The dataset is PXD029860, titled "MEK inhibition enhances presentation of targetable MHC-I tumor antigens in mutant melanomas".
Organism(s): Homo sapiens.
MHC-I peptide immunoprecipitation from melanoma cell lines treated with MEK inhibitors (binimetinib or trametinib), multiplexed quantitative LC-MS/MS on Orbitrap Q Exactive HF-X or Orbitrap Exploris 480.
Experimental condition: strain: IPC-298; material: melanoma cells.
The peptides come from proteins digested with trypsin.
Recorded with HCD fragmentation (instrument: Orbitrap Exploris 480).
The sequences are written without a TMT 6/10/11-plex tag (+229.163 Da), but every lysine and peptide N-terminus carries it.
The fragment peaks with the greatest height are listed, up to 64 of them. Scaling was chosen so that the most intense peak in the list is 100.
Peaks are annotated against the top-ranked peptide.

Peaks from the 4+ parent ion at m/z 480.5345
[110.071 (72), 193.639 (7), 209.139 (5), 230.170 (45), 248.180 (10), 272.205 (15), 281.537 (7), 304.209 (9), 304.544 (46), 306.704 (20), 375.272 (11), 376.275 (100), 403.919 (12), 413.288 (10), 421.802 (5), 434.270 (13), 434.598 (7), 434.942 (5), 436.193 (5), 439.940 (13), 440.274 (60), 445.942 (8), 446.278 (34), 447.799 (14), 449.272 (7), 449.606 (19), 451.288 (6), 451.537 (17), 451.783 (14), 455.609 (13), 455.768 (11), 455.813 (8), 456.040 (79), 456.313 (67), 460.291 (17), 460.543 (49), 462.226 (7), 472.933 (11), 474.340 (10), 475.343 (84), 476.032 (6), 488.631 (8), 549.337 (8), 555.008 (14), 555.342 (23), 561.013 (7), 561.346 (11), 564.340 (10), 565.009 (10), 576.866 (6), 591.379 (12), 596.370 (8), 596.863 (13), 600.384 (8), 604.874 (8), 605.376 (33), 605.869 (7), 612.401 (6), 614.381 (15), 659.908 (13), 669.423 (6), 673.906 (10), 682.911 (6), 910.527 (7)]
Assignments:
376.28 y1
475.34 y2
612.40 y3
306.70 y3 2+
669.42 y4
910.53 y7
455.77 y7 2+
193.64 b1 2+
421.80 b3 2+
281.54 b3 3+
413.29 b3-NH3 2+
456.31 b4-H3PO4 2+
576.87 b7-H3PO4 2+
605.38 b8-H3PO4 2+
673.91 b9-H3PO4 2+
456.04 precursor-H3PO4 4+
476.03 precursor-H2O 4+
436.19 internal PGSGH
110.07 immonium H
230.17 tag ion
Hits:
1) RVKS[+79.9663]PGSGHVK (85%)
2) other (15%)
Modified residues: phosphorylation on S4
Theoretical neutral mass: 1918.1122 Da
Matched intensity: 49%
Bond coverage: 7 of 10
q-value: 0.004
Neutral mass: 1918.109 Da